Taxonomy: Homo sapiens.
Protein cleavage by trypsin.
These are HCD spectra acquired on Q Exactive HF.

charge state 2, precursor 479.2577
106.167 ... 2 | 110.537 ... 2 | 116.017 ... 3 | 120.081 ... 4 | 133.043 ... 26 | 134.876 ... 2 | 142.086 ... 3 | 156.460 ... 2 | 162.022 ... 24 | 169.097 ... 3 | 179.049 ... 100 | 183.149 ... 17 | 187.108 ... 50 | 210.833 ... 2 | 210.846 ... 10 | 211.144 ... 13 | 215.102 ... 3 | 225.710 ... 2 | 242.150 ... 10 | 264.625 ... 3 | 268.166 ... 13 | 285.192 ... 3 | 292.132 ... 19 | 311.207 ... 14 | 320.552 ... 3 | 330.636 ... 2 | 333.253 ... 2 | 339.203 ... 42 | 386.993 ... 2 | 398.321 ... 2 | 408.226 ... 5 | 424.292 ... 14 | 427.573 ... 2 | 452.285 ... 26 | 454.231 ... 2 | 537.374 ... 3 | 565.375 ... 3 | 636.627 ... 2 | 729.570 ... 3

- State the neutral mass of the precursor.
  956.501 Da [(m/z − 1.00728) × 2].

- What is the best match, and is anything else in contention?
  - LPQLVDMAA: high, 90%

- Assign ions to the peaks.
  {"y3": 292.132, "b2": 211.144, "b3": 339.203, "b4": 452.285, "a2": 183.149, "a3": 311.207, "a4": 424.292}

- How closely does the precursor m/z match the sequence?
  Expected m/z 479.2573; deviation +0.8 ppm.

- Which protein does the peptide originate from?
  Tyrosine-protein kinase Yes (YES1, P07947), residues 370 to 378 (not unique: other genes encoding it, 2).